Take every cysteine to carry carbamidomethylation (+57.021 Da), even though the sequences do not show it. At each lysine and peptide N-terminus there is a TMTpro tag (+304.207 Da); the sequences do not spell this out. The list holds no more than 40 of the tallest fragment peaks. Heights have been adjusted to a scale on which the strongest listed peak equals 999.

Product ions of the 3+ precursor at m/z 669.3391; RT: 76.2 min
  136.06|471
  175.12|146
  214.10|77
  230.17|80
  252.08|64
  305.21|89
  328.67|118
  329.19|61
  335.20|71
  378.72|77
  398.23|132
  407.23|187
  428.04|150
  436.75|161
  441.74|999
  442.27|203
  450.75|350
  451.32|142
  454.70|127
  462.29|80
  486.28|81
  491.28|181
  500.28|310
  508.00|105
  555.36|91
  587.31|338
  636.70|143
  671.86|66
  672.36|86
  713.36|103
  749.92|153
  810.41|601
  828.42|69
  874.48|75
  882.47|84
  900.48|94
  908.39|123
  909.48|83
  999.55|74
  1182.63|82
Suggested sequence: HLGGSGSVVPGS(+79.97)PSLDR
Confidence: 0.98
Could also be: none in contention
Chemical formula: C76[13C]7H138N23[15N]2O30P
Theoretical neutral mass: 2004.9955 Da
Explained intensity: 68%
Cleavages seen: 10 of 16
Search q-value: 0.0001
Protein match: Tensin-1 (Tns1, E9Q0S6)
Observed mass: 2004.995 Da
Peak annotations: 175.12 y(1), 305.21 cleaved tag, 328.67 y(6)-H3PO4²⁺, 335.20 b(4)²⁺, 378.72 b(5)²⁺, 398.23 b(6)-H2O²⁺, 407.23 b(6)²⁺, 441.74 b(7)-H2O²⁺, 442.27 b(1), 450.75 b(7)²⁺, 454.70 y(8)²⁺, 491.28 b(8)-H2O²⁺, 500.28 b(8)²⁺, 555.36 b(2), 587.31 y(5), 713.36 y(7)-H3PO4, 810.41 y(8)-H3PO4, 882.47 b(7)-H2O, 900.48 b(7), 908.39 y(8), 909.48 y(9)-H3PO4, 999.55 b(8)

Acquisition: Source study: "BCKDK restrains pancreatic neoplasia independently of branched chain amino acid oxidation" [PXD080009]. The sample was sourced from Mus musculus. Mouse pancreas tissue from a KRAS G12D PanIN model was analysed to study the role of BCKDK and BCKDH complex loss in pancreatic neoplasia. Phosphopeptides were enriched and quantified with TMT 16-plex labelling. Pancreas ground under liquid nitrogen, lysed with SDC, S-trap tryptic digestion, TMTpro 16-plex labelling, Fe-NTA phosphopeptide enrichment, nanoLC Orbitrap Fusion Lumos with FAIMS, DDA hrMS2. Sample conditions: material: pancreas tissue; extract: phosphopeptide enrichment (Fe-NTA). Enzyme: trypsin. Acquisition details: instrument Orbitrap Fusion Lumos, fragmentation HCD.